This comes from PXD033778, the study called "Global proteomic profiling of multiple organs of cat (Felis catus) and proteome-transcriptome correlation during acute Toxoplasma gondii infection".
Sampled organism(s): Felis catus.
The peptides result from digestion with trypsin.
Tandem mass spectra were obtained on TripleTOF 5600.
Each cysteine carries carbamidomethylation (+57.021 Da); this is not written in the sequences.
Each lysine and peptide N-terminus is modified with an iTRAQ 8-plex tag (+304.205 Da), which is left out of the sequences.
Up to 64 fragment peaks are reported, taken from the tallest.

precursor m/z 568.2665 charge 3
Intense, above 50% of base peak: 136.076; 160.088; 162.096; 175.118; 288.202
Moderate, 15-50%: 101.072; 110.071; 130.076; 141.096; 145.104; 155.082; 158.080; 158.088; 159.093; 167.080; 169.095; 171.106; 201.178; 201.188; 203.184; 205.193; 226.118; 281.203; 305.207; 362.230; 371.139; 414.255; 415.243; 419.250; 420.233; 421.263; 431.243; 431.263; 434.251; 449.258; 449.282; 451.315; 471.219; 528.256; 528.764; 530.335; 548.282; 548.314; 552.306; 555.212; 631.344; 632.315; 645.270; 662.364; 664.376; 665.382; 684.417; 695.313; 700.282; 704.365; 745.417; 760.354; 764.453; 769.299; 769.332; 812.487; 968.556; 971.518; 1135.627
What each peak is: y1 175.118, y2 288.202, y4 548.282, y5 695.313, b1 362.230, b2 449.258, y1-NH3 158.088, y6-CH4SO 760.354, b2-H2O 431.263, a2 421.263
Match: GSVSDEEM[Oxidation]MELR - 95%
PTMs: oxidation on M8
Calculated monoisotopic mass: 1701.7856 Da
Precursor error: -4.7 ppm
Explained intensity: 25%
Backbone bonds with an ion: 6 of 11
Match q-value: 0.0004
From protein: Lymphocyte cytosolic protein 1 (LCP1, A0ABI7ZKA3)
Species: Felis catus
Observed mass: 1701.778 Da
Residues the ladder does not order: V3-E7, M9-E10